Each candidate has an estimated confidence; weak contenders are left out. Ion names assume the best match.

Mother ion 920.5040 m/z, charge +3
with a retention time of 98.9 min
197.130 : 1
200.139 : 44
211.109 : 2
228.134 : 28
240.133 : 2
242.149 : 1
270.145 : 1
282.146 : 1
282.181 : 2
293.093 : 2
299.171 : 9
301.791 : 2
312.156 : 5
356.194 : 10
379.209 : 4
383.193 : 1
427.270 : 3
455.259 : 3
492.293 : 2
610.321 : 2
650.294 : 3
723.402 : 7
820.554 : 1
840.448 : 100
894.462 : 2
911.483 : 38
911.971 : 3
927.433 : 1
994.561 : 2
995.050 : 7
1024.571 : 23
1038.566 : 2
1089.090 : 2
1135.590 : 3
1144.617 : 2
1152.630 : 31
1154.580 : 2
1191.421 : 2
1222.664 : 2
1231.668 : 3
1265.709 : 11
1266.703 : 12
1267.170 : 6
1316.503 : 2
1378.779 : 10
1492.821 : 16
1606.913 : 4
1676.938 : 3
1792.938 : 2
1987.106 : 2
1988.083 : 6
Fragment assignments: y3 +GRF (379.21); y4 +L (492.29); y8 (840.45); y9 +A (911.48); y10 +L (1024.57); y11 +Q (1152.63); y12 +L (1265.71); y13 +L (1378.78); y14 +N (1492.82); y16 +AL (1676.94); y19 +PVD (1988.08); y19(2+) (994.56); y25(2+) (1266.70); b2 +NI (228.13); b3 +A (299.17); b4 +G (356.19); b5 +V (455.26); b12 (1154.58); y9-17 (894.46); y11-17 (1135.59); y22-17(2+) (1144.62); y24-17(2+) (1222.66); b2-17 (211.11); b3-17 (282.15); a2 (200.14); internal PV (197.13); internal LQ (242.15); internal LAP (282.18); internal PVD (312.16); internal PVDA (383.19); internal PVDALN (610.32)
Possible identities:
1. NIAGVETSPVDALNLLQLAPGGHLGRF, probability 99%
Modified residues: none
Elemental formula: C123H199N35O37
Monoisotopic mass: 2758.4766 Da
Precursor error: +4.9 ppm
Matched intensity: 87%
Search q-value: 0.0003
Observed mass: 2758.490 Da
Peptide ends: one end was not made by the enzyme

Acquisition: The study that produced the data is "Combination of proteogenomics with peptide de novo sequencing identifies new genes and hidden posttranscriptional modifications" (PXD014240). The biological material was derived from Sordaria macrospora. Conditions of this sample: strain: R19027 (wild type); genotype: wild type; genome: PRJNA391581; material: mycelium; time: 7 days; medium: BMM liquid medium; method: trypsin digestion, pH 8. The proteins had been digested by trypsin.